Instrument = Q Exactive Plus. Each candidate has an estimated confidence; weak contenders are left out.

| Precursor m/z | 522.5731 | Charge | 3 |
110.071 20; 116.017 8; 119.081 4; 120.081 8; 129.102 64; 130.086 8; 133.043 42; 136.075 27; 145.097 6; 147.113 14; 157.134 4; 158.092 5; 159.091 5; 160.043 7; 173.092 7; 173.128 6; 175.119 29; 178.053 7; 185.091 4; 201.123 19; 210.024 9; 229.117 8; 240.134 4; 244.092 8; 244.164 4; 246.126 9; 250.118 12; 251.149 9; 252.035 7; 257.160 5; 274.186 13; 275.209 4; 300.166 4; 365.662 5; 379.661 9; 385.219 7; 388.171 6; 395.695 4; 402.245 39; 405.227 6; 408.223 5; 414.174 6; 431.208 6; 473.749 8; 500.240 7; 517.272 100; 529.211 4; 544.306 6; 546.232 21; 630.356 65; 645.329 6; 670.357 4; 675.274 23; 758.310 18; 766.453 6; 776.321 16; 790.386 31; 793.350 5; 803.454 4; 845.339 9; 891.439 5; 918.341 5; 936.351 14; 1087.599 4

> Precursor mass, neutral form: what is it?
(m/z − 1.00728) × 3 = 1564.697 Da.

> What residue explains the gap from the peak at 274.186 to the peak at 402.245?
A difference of 128.059 is observed; it matches glutamine (Q), residue mass 128.059.

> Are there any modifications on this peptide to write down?
Yes, this peptide has carbamidomethylation on C8.

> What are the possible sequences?
KGNMDETC[Carbamidomethyl]IDQVR - secure, 99%

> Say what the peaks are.
517.272: y_4
630.356: y_5
133.043: C(cam) immonium
402.245: y_3
790.386: y_6
175.119: y_1
675.274: b_6
546.232: b_5
201.123: int ID-CO
758.310: b_7-H2O
776.321: b_7
936.351: b_8
274.186: y_2
379.661: b_7-H2O++
229.117: int ID
244.092: int DQ
385.219: y_3-NH3
500.240: y_4-NH3
431.208: b_4
257.160: y_2-NH3
158.092: y_1-NH3
918.341: b_8-H2O
891.439: y_7
300.166: b_3
395.695: y_6++
529.211: b_5-NH3

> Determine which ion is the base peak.
The peak at m/z 517.272 belongs to y_4, i.e. the last 4 residues (DQVR), charge 1+.